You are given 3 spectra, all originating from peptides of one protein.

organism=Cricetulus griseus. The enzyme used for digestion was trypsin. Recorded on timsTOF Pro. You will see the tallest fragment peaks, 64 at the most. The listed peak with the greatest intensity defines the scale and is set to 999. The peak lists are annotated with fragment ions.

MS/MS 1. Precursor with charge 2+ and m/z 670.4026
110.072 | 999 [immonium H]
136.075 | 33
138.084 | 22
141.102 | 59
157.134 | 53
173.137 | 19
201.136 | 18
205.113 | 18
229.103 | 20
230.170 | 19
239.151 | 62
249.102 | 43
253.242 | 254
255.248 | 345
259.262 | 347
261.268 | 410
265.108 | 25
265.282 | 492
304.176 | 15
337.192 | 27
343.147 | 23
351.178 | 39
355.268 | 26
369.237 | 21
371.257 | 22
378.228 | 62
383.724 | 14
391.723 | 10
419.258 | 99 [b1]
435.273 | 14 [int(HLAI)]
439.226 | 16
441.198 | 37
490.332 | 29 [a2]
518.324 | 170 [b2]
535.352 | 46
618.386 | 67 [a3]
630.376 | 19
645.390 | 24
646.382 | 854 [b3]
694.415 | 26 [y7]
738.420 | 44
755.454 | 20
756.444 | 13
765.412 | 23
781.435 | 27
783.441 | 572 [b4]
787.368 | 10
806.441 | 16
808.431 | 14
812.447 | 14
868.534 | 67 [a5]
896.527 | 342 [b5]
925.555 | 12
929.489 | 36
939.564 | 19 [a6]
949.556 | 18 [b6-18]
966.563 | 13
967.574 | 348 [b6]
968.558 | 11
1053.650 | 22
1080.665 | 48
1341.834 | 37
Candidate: (tmtpro)-NVQHLAILGA (confident)

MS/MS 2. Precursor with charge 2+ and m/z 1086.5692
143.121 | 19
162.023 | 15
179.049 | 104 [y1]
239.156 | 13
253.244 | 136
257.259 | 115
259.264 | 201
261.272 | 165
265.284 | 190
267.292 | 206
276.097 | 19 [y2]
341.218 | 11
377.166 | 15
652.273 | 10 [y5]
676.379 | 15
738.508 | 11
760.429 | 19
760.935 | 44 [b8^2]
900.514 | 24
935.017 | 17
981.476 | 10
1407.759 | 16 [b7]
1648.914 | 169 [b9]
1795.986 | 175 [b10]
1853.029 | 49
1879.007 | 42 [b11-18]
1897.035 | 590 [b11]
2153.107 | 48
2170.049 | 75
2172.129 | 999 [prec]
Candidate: (tmtpro)-K(tmtpro)YESAYGIQFTPC(cam) (confident)

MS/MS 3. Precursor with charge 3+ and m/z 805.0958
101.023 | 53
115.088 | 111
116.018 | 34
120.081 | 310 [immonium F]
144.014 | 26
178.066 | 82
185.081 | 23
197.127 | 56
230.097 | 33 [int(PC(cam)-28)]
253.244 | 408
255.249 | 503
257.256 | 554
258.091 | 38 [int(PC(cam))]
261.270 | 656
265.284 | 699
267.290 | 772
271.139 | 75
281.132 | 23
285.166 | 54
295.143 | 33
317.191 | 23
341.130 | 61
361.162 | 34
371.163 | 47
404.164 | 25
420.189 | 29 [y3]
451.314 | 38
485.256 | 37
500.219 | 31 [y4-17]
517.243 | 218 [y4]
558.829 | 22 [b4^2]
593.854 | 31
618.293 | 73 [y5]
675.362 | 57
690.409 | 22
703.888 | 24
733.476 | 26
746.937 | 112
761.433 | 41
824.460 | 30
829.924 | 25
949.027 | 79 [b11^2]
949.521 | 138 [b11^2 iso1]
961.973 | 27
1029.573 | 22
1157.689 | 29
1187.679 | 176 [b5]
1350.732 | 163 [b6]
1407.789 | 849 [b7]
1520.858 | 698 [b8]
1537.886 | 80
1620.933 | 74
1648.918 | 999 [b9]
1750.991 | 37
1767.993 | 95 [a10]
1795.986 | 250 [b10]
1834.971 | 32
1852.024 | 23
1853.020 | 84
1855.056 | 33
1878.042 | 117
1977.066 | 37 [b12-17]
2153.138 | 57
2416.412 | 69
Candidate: (tmtpro)-K(tmtpro)YESAYGIQFTPC(cam)QL (confident)

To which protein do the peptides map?
Trifunctional enzyme subunit alpha, mitochondrial (Hadha, G3GXQ3).

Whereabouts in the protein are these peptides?
NVQHLAILGA (360-369), KYESAYGIQFTPC (735-747), KYESAYGIQFTPCQL (735-749).

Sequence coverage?
Residues covered: 25; residues in the protein: 763; coverage: 3%.